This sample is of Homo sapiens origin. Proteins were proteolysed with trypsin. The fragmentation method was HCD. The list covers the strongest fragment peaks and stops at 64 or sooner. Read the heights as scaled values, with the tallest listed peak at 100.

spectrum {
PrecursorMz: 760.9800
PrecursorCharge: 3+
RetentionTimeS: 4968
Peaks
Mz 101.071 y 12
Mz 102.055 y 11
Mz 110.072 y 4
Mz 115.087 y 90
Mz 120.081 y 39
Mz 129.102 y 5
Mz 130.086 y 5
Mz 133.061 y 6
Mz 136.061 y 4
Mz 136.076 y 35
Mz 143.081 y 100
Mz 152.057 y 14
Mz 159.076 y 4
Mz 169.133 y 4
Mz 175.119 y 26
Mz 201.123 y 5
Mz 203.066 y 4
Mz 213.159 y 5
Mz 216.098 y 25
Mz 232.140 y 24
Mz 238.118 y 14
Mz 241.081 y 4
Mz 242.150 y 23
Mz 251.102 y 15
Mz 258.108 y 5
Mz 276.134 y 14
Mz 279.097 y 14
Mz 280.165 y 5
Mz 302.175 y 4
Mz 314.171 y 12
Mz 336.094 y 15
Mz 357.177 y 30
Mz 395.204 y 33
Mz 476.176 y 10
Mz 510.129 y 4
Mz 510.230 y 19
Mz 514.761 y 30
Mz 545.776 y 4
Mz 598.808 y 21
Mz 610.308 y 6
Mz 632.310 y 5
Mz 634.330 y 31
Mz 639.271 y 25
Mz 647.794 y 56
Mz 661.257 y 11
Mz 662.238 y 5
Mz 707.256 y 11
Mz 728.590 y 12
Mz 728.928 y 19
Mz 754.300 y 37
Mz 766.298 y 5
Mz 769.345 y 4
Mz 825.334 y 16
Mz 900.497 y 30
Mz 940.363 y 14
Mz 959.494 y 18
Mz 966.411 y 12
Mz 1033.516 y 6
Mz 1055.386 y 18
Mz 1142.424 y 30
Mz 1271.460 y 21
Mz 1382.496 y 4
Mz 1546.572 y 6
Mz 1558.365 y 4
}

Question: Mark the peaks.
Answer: {"Imm-Q": 101.071, "Imm-E": 102.055, "a1+": 115.087, "Imm-F": 120.081, "Imm-Y": 136.076, "b1+": 143.081, "y1+": 175.119, "internal SD": 203.066, "internal SQ": 216.098, "y2+": 232.140, "b2+": 242.150, "internal YS": 251.102, "internal QE": 258.108, "internal QF": 276.134, "internal DY": 279.097, "b3+": 357.177, "y3+": 395.204, "y4+": 510.230, "y5+": 639.271, "y6+": 754.300, "y7+": 825.334, "y8+": 940.363, "y9+": 1055.386, "y10+": 1142.424, "y11+": 1271.460, "y12-NH3+": 1382.496}

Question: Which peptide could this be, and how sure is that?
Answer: [+43.0058]-VVDYSQFQESDDADEDYGR (near certain)

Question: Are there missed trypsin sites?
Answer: It has none.

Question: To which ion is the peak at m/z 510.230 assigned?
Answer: m/z 510.230 is identified as y4+, representing the last 4 residues (DYGR), charge 1+.

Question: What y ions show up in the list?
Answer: y1, y2, y3, y4, y5, y6, y7, y8, y9, y10 and y11.

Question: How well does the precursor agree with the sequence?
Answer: Compared with the calculated m/z (760.9770), the error amounts to +4.0 ppm.